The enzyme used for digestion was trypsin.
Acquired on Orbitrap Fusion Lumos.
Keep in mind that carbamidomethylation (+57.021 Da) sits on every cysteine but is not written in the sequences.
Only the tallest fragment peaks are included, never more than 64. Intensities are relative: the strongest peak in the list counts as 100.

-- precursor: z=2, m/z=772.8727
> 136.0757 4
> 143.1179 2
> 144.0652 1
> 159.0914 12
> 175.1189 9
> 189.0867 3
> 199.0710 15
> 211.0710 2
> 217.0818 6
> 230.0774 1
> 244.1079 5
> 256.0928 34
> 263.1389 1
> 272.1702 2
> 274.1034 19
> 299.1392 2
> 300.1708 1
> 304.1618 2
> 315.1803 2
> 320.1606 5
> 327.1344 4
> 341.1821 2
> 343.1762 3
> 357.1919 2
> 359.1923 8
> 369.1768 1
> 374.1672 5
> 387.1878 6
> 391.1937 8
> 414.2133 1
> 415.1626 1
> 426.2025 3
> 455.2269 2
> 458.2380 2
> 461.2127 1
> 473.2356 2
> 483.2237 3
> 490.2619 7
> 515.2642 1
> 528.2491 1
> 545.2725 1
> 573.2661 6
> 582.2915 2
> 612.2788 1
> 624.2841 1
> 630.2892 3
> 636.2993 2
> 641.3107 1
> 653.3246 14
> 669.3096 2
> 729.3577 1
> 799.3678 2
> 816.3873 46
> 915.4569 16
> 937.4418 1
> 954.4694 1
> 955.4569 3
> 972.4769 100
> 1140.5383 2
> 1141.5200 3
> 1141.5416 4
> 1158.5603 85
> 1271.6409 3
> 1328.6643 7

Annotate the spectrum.
136.0757 -> Y immonium; 159.0914 -> W immonium; 175.1189 -> y1; 189.0867 -> a2; 199.0710 -> b2-H2O; 217.0818 -> b2; 244.1079 -> int. WG; 256.0928 -> b3-H2O; 263.1389 -> int. VY; 274.1034 -> b3; 299.1392 -> int. YY-CO; 300.1708 -> int. LW; 304.1618 -> y2; 320.1606 -> int. GVY; 327.1344 -> int. YY; 343.1762 -> int. WGV; 357.1919 -> int. GLW; 359.1923 -> a4; 369.1768 -> b4-H2O; 374.1672 -> y3-NH3; 387.1878 -> b4; 391.1937 -> y3; 414.2133 -> int. GLWG; 426.2025 -> int. VYY; 458.2380 -> int. TGLW; 473.2356 -> y4-NH3; 483.2237 -> int. GVYY; 490.2619 -> y4; 545.2725 -> a5; 573.2661 -> b5; 612.2788 -> b6-H2O; 630.2892 -> b6; 636.2993 -> y5-NH3; 653.3246 -> y5; 729.3577 -> b7; 799.3678 -> y6-NH3; 816.3873 -> y6; 915.4569 -> y7; 954.4694 -> y8-H2O; 955.4569 -> y8-NH3; 972.4769 -> y8; 1140.5383 -> y9-H2O; 1141.5416 -> y9-NH3; 1158.5603 -> y9; 1271.6409 -> y10; 1328.6643 -> y11

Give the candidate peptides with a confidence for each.
DTGLWGVYYVSER [very high]

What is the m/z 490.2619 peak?
The peak at m/z 490.2619 is the ion y4, which here means the last 4 residues (VSER), charge 1+.